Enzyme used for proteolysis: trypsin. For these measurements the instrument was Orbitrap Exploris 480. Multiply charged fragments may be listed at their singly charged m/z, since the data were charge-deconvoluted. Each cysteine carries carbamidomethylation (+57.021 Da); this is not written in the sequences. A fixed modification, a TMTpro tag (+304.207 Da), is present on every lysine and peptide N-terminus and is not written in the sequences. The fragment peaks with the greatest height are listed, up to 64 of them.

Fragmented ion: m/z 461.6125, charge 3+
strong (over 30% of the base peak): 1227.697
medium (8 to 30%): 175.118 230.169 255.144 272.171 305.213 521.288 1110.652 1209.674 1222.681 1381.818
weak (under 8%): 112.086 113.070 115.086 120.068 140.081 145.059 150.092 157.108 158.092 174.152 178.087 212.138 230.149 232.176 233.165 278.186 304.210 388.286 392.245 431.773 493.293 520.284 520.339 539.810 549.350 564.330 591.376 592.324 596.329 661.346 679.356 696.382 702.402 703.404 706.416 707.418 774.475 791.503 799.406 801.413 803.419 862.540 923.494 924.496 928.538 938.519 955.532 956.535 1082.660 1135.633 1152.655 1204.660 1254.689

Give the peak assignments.
175.118	y1
272.171	y2
791.503	y4
862.540	y5
431.773	y5^2+
392.245	b1
521.288	b2
592.324	b3
679.356	b4
157.108	y1-H2O
158.092	y1-NH3
255.144	y2-NH3
774.475	y4-NH3
661.346	b4-H2O
493.293	a2
564.330	a3
591.376	ASK internal
112.086	imm. R-NH3
305.213	intact tag

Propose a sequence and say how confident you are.
SEASKPR
Probability correct: 0.99
Next best: -

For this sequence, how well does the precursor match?
The calculated m/z equals 461.6131; accordingly, the error equals -1.3 ppm.

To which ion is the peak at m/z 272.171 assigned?
m/z 272.171, ion y2, the last 2 residues (PR), charge 1+.